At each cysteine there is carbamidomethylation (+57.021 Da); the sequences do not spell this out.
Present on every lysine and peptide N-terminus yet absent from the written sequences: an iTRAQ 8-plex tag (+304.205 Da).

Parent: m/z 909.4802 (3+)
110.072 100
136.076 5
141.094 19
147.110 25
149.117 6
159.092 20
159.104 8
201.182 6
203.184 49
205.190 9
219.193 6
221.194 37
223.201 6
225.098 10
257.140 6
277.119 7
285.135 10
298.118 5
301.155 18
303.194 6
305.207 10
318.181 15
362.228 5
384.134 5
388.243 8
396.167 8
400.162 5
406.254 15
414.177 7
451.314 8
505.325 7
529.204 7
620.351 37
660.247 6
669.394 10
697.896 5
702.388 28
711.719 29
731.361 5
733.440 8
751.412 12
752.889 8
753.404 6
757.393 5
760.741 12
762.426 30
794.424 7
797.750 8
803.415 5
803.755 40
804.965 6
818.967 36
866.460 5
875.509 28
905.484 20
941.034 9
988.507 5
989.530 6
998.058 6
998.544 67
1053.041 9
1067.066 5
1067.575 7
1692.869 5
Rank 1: TVDLGDKGEIIMDHFEWL
Estimated probability: 0.99
Lower-ranked matches: none
PTMs: only the fixed ones
Precursor error: -2.2 ppm
Backbone bonds with an ion: 13 of 17
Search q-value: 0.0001
Protein: Endoribonuclease-like protein (C7M84_000958, A0A423TV46)
Location: 274-291
Observed mass: 2725.419 Da
Peptide ends: one end was not made by the enzyme
Order not fixed by the main ion series: G5-D6, G8-E9, F15-E16, W17-L18
Fragment ions:
110.072  imm H
159.092  imm W
257.140  internal-HF-CO
285.135  internal-HF
318.181  y2
384.134  internal-MDH
396.167  internal-HFE-H2O
400.162  internal-DHF
406.254  b1
414.177  internal-HFE
505.325  b2
529.204  internal-DHFE
620.351  b3
669.394  b7²⁺
733.440  b4
762.426  b9²⁺
818.967  b10²⁺
875.509  b11²⁺
905.484  b6
941.034  b12²⁺
989.530  b13-H2O²⁺
998.544  b13²⁺
1067.066  b14²⁺
1067.575  b14²⁺ 13C

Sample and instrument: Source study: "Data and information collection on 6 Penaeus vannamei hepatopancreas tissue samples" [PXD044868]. Biological source: Penaeus vannamei. Recorded for this sample: material: hepatopancreas; treatment: white spot syndrome virus infection; time: 12 h post infection. Enzyme used for proteolysis: trypsin. Instrument = Q Exactive HF.